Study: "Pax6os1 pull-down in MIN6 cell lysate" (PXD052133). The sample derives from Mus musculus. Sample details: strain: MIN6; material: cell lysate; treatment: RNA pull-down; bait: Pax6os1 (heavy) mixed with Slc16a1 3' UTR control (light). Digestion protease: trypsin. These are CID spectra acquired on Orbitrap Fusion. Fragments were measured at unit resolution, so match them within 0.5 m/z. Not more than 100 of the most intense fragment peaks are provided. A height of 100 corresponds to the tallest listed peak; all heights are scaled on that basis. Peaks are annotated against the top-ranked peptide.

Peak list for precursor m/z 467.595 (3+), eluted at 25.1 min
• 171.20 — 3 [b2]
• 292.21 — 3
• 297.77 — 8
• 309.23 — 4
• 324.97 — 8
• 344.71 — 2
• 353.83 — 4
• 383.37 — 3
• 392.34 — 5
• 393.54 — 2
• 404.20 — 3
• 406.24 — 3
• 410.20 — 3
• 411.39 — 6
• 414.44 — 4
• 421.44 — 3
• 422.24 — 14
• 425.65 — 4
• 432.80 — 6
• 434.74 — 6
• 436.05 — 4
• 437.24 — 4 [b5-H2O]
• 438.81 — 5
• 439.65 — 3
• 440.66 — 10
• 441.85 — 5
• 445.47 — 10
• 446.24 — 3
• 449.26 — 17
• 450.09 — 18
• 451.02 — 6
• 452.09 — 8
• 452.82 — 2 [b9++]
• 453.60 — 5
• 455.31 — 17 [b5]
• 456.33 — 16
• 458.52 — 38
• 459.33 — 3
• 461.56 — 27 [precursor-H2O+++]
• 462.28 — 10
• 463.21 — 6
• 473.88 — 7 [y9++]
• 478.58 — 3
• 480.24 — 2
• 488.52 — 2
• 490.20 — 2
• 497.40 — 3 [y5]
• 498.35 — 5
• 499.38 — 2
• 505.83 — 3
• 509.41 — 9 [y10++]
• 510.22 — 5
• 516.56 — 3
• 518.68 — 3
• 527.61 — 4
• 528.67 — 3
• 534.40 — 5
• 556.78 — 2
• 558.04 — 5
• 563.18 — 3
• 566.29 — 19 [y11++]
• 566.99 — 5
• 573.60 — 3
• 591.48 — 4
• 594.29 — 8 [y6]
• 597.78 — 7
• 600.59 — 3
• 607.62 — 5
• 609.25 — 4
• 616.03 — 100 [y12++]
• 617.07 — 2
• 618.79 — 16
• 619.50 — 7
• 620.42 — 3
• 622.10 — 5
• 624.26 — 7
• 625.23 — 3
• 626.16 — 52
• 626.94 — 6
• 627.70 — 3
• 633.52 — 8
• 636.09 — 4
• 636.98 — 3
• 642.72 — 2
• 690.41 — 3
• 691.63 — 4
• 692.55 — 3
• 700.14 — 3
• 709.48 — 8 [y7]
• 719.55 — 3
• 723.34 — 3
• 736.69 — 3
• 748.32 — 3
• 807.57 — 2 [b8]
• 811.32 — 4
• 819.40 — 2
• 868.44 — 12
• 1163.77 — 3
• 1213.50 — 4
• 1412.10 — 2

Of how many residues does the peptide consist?
Residue count: 14.

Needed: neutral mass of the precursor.
The calculation (m/z − 1.00728) × 3 returns 1399.763 Da.

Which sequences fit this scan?
GIVNATK(+8)DPDAVGK(+8)
How sure: 99%

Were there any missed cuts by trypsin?
No.

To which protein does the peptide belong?
NADH dehydrogenase [ubiquinone] 1 alpha subcomplex subunit 9, mitochondrial (Ndufa9, Q9DC69), residues 248 to 261.